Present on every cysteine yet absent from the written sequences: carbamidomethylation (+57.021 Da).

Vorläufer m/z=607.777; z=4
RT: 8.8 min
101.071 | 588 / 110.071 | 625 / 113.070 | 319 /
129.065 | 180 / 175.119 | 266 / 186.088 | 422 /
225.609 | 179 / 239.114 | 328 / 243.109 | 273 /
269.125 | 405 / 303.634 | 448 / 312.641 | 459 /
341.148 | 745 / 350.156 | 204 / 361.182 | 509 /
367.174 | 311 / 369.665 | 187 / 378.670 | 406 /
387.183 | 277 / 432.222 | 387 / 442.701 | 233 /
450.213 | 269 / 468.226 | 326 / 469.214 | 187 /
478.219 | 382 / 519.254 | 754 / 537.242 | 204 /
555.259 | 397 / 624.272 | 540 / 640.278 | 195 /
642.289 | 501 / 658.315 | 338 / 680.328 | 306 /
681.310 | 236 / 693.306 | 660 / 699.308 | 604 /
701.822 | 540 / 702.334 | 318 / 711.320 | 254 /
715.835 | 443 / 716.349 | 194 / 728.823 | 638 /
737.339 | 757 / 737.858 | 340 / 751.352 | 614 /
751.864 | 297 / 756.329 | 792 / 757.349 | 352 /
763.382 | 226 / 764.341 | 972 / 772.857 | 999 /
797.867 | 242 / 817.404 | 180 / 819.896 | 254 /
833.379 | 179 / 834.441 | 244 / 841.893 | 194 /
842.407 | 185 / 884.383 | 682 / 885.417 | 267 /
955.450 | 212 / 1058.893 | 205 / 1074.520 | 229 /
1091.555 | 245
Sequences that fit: {"HTQTSSGGQAASSHEQ[Deamidated]ARSSAGER": "high"}
PTMs: deamidation on Q16 | Calculated monoisotopic mass: 2427.0759 Da | Matched intensity: 70% | Taxon: Homo sapiens | Neutral mass: 2427.079 Da | Order taken from the database: S13-S19, G22-E23
Matched peaks: 101.071 -> Q immonium; 110.071 -> H immonium; 129.065 -> int. AG; 175.119 -> y1; 186.088 -> int. GQ; 225.609 -> b4-H2O++; 239.114 -> b2; 243.109 -> int. GGQ; 269.125 -> b5-H2O++; 312.641 -> b6-H2O++; 341.148 -> b7-H2O++; 350.156 -> b7++; 361.182 -> y3; 367.174 -> b3; 369.665 -> b8-H2O++; 378.670 -> b8++; 432.222 -> y4; 442.701 -> b9++; 450.213 -> b4-H2O; 468.226 -> b4; 469.214 -> b10-H2O++; 478.219 -> b10++; 519.254 -> y5; 537.242 -> b5-H2O; 555.259 -> b5; 624.272 -> b6-H2O; 642.289 -> b6; 658.315 -> y12++; 693.306 -> y13-NH3++; 699.308 -> b7; 701.822 -> y13++; 728.823 -> y14-NH3++; 737.339 -> y14++; 756.329 -> b8; 764.341 -> y23+++; 772.857 -> y15++; 884.383 -> b9

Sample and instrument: The sample was sourced from Homo sapiens. Enzyme: trypsin. Tandem mass spectra were obtained by HCD.